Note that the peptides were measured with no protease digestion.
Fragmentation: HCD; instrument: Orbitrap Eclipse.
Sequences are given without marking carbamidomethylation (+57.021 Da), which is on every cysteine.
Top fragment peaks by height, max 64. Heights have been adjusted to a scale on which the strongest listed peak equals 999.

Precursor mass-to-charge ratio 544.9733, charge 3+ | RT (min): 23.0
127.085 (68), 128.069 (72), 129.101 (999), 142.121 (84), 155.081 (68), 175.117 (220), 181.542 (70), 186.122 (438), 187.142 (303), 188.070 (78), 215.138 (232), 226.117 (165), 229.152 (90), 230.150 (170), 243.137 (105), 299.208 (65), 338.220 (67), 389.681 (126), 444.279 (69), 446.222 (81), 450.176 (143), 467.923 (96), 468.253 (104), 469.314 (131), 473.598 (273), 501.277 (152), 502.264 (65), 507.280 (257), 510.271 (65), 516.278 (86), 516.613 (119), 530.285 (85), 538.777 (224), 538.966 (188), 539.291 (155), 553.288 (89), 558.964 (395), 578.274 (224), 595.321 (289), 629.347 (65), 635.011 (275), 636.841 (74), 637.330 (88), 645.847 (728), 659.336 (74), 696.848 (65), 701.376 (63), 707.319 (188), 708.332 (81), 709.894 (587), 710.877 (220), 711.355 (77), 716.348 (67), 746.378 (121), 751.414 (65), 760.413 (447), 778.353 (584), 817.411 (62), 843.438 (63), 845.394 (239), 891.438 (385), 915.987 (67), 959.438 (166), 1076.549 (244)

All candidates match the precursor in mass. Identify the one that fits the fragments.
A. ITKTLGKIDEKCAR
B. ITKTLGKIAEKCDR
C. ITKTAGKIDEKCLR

The answer is B. A count of matched b and y ions gives 14 for A, 17 for B and 7 for C.

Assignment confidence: 99%
Fragment assignments: y11^2 = 645.85, y12^2 = 709.89, y6 = 778.35, y13^2 = 760.41, int(GK) = 186.12, y7 = 891.44, a2 = 187.14, y10^2 = 595.32, y12^3 = 473.60, y13^3 = 507.28, y9 = 1076.55, b2 = 215.14, y4 = 578.27, y9^2 = 538.78, y1 = 175.12, y5 = 707.32, p-H2O^3 = 538.97, int(TK) = 230.15, p-NH3^3 = 539.29, y3 = 450.18, y6^2 = 389.68, y11-NH3^2 = 637.33, y7^2 = 446.22, y11-H2O^2 = 636.84, b4 = 444.28, y13-H2O^2 = 751.41, y8^2 = 510.27, int(LGK) = 299.21, y12-NH3^2 = 701.38